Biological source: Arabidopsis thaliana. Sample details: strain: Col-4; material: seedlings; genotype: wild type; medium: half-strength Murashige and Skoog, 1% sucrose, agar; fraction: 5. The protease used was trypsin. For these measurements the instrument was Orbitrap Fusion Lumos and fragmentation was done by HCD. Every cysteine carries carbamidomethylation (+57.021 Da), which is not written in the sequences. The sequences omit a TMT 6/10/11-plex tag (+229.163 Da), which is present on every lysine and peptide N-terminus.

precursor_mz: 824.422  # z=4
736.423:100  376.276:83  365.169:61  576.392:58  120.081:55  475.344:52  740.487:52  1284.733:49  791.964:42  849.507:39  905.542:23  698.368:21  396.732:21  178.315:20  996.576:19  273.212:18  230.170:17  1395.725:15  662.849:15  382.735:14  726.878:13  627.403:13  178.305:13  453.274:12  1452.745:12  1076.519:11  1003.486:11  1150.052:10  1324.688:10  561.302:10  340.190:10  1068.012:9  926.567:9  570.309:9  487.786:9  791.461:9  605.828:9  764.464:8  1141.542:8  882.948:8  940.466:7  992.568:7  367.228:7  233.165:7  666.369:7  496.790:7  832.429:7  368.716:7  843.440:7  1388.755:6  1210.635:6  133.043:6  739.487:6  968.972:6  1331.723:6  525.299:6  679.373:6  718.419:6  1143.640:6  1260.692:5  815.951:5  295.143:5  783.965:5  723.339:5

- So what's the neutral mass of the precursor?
  The m/z less the proton mass (1.00728), all multiplied by 4, is 3293.659 Da.

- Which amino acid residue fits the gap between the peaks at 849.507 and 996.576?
  The gap equals 147.069 and corresponds to phenylalanine (F), which has a residue mass of 147.068.

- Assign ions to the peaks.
  120.08	Imm-F
133.04	Imm-C(cam)
230.17	tag ion
295.14	internal FF
340.19	b5++
367.23	b1
368.72	y4++
376.28	y1
396.73	b6++
453.27	b7++
475.34	y2
487.79	b8-H2O++
496.79	b8++
525.30	b3
561.30	b9-H2O++
570.31	b9++
576.39	y3
605.83	b10++
662.85	b11++
679.37	b5
698.37	b12++
718.42	y4-H2O
726.88	b13++
736.42	y4
832.43	b15++
849.51	y5
882.95	b16++
905.54	b7
940.47	b17++
968.97	b18++
992.57	b8
996.58	y6
1003.49	b19-H2O++
1068.01	b20-NH3++
1076.52	b20++
1141.54	b21-NH3++
1143.64	y7
1150.05	b21++
1260.69	b11-CH4SO
1324.69	b11
1331.72	b12-CH4SO
1388.76	b13-CH4SO
1395.73	b12
1452.75	b13

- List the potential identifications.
  1. HTGPGILSM(+15.99)ANAGPNTN(+0.98)GSQFFICTVK (98%)

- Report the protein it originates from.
  Peptidyl-prolyl cis-trans isomerase CYP20-3, chloroplastic (CYP20-3, P34791), residues 183 to 209; the same sequence is also encoded elsewhere (other genes: 2).

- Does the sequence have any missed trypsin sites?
  No, none.